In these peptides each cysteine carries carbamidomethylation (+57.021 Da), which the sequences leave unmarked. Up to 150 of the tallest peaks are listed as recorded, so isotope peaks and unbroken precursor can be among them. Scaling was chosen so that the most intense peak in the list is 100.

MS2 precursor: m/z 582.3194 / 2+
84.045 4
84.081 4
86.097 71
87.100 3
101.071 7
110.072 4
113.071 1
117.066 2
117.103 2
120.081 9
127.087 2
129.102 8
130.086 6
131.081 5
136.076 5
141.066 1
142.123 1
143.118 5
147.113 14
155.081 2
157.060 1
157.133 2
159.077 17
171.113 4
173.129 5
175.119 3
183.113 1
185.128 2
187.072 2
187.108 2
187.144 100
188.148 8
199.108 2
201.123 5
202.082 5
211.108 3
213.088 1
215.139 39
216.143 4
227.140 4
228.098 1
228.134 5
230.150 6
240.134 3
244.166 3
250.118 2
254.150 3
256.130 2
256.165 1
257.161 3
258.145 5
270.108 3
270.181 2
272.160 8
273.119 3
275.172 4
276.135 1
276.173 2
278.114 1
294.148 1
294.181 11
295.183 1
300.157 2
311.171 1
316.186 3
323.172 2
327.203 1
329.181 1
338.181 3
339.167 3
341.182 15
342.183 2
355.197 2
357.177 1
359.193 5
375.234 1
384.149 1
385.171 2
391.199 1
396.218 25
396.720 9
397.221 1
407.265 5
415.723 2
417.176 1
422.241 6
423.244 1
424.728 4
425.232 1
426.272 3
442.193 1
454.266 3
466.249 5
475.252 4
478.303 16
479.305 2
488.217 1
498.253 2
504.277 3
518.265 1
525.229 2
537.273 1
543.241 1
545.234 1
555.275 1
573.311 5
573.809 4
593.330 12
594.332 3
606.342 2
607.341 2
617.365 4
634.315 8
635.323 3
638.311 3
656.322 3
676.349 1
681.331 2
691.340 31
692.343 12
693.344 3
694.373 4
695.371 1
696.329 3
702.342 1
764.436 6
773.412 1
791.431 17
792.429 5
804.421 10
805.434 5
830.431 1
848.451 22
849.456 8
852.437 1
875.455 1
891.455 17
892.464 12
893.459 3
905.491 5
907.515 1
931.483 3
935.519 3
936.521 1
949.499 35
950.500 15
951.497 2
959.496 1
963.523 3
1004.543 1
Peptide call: TITGPTDAIFK
Assignment confidence: near certain, 99%
Monoisotopic mass: 1162.6234 Da | Explained intensity: 64% | Backbone bonds with an ion: 9 of 10 | Protein match: Poly(rC)-binding protein 3 (PCBP3, P57721) | Position in protein: 92-102 | Taxon: Homo sapiens | Precursor neutral mass: 1162.624 Da | Stretches of unproven order: T1-I2
Fragment assignments: 84.081 -> imm K-NH3; 86.097 -> imm L/I; 87.100 -> imm L/I isotope; 120.081 -> imm F; 127.087 -> int. GP-CO; 129.102 -> y1-H2O+; 130.086 -> y1-NH3+; 131.081 -> int. TG-CO; 141.066 -> int. TG-H2O; 147.113 -> y1+; 155.081 -> int. GP; 157.133 -> int. AI-CO; 159.077 -> int. TG; 171.113 -> int. PT-CO; 185.128 -> int. AI; 187.072 -> int. DA; 187.144 -> a2+; 188.148 -> a2+ isotope; 199.108 -> int. PT; 215.139 -> b2+; 216.143 -> b2+ isotope; 254.150 -> int. ITG-H2O; 256.130 -> int. TGP; 272.160 -> int. ITG; 276.173 -> y2-H2O+; 294.181 -> y2+; 295.183 -> y2+ isotope; 300.157 -> int. DAI; 316.186 -> b3+; 355.197 -> b4-H2O+; 357.177 -> int. TGPT; 385.171 -> int. PTDA; 396.218 -> y7++; 396.720 -> y7++ isotope; 397.221 -> y7++ 2nd isotope; 407.265 -> y3+; 415.723 -> y8-H2O++; 424.728 -> y8++; 425.232 -> y8++ isotope; 466.249 -> y9-H2O++; 475.252 -> y9++; 478.303 -> y4+; 479.305 -> y4+ isotope; 498.253 -> int. PTDAI; 573.311 -> parent-H2O++; 573.809 -> parent-H2O++ isotope; 593.330 -> y5+; 594.332 -> y5+ isotope; 694.373 -> y6+; 695.371 -> y6+ isotope; 773.412 -> y7-H2O+; 791.431 -> y7+; 792.429 -> y7+ isotope; 848.451 -> y8+; 849.456 -> y8+ isotope; 931.483 -> y9-H2O+; 949.499 -> y9+; 950.500 -> y9+ isotope; 951.497 -> y9+ 2nd isotope

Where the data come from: Material from Homo sapiens was analysed. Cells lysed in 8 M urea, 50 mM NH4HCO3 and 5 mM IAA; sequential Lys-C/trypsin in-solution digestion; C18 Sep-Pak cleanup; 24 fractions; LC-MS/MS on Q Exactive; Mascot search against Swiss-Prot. Sample details: run type: fraction series; strain: Hep3B; material: cells; health: hepatocellular carcinoma; method: Q Exactive, data-dependent LC-MS/MS; fraction: fraction 5. Which fragmentation method? HCD.